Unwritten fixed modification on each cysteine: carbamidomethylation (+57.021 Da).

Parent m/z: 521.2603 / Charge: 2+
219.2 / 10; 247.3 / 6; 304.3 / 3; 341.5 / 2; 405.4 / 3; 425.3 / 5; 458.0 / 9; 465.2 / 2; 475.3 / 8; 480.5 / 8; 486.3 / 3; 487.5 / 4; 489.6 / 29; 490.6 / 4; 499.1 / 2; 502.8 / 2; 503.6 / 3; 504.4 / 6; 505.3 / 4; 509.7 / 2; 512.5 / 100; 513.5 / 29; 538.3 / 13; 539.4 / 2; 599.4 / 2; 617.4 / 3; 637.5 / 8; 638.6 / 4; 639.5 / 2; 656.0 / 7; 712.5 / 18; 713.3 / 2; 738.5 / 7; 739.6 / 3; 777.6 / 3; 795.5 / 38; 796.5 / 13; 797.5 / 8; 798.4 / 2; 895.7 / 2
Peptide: M(ox)VGTVIM(ox)MK
Conf.: possible
Other possibilities: M(ox)VGTVIMM(ox)K [possible]
Too few site-determining ions to place the modification firmly.
From protein: Visinin-like protein 1 (Vsnl1, P62761)
Protein positions: 131-139
Neutral mass: 1040.506 Da
Peak assignments (best match): p-H2O++ = 512.5, y7 = 795.5, y4 = 538.3, y7 isotope = 796.5, a2 = 219.2, y5 = 637.5, y6 = 738.5, b5 = 504.4, b2 = 247.3, y3 = 425.3, y5 isotope = 638.6, b5-H2O = 486.3, y7-H2O = 777.6, y6 isotope = 739.6, b3 = 304.3, b4 = 405.4, b6 = 617.4, b6-H2O = 599.4, b8 = 895.7, y4 isotope = 539.4

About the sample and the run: Source species: Mus musculus. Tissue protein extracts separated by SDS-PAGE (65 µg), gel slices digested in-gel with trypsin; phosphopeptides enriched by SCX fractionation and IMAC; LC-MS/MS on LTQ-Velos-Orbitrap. The sample: run type: fraction series; material: brain; extract: whole proteome, in-gel tryptic digest; fraction: 11. The digestion used trypsin. The method of fragmentation was CID. Fragments were measured at unit resolution, so match them within 0.5 m/z.